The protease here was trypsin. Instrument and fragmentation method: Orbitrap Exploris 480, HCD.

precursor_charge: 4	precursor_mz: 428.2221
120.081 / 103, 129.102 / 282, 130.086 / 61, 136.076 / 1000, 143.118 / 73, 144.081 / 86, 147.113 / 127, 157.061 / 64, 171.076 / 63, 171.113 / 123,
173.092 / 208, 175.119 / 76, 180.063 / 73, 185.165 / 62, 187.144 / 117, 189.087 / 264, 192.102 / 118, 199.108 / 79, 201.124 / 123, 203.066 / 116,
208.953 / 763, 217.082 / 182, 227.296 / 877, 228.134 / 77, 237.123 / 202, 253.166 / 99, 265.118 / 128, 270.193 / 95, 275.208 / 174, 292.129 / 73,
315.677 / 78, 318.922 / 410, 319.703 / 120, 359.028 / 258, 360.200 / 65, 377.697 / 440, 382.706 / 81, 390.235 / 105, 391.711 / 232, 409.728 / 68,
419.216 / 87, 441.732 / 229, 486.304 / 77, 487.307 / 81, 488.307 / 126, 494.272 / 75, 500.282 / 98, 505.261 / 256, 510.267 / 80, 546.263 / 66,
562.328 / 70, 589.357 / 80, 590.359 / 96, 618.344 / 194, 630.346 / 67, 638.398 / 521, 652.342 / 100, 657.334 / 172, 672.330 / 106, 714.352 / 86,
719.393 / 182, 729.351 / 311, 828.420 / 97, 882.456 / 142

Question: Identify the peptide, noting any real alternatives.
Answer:
* LRTEGDGVYTLN(deam)DKK - near certain, 99%

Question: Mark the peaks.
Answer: y1-H2O 129.102, y1-NH3 130.086, immonium Y 136.076, y1 147.113, b2-NH3 253.166, b2 270.193, y2 275.208, y6 2+ 360.200, y3 390.235, y7 2+ 441.732, b4 500.282, y4 505.261, y5 618.344, b6 672.330, y6 719.393, b7 729.351, b8 828.420, y7 882.456

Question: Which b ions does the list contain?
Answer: b2, b4, b6, b7 and b8.

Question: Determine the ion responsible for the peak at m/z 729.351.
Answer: That's b7 at m/z 729.351, in other words the first 7 residues (LRTEGDG), charge 1+.

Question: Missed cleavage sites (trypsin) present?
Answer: The enzyme failed to cut after R2 and K14, giving a count of 2.

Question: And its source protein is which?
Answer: Haptoglobin (HP, P00738), residues 58 to 72 (other genes whose proteins hold it: 1).